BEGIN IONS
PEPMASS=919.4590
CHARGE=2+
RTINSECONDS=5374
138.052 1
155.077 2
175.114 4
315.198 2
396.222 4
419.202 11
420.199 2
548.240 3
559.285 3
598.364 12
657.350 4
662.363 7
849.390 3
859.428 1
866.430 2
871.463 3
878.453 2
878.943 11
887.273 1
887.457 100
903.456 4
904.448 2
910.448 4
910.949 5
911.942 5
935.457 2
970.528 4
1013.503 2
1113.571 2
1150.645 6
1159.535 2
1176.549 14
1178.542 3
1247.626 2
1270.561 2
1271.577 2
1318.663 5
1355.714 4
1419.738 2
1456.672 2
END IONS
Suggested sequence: RFDEILEASDGIM[Oxidation]VAR 90%
Modifications: oxidation on M13
Molecular formula: C78H128N22O27S
Monoisotopic mass: 1836.9040 Da
Precursor error: -0.3 ppm
Bond coverage: 4 of 15
From protein: Pyruvate kinase PKM (PKM, P14618)
Position in protein: 279-294
Organism: Homo sapiens
Measured neutral mass: 1836.903 Da
Fragment matches:
  419.202 b3
  548.240 b4
  598.364 y6-CH4SO
  662.363 y6
  871.463 y9-CH4SO
  887.457 precursor-CH4SO²⁺
  903.456 b7
  910.448 precursor-H2O²⁺
  910.949 precursor-NH3²⁺
  935.457 y9
  1159.535 b10-NH3
  1176.549 b10
  1355.714 y13-CH4SO

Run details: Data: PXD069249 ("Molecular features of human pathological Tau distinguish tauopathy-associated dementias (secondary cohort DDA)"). The analysed material came from Homo sapiens. Experimental condition: material: brain tissue, Brodmann area 39; extract: sarkosyl-insoluble fraction; clinical group: progressive supranuclear palsy. Protease used: trypsin. Instrument = Q Exactive HF; fragmentation = HCD.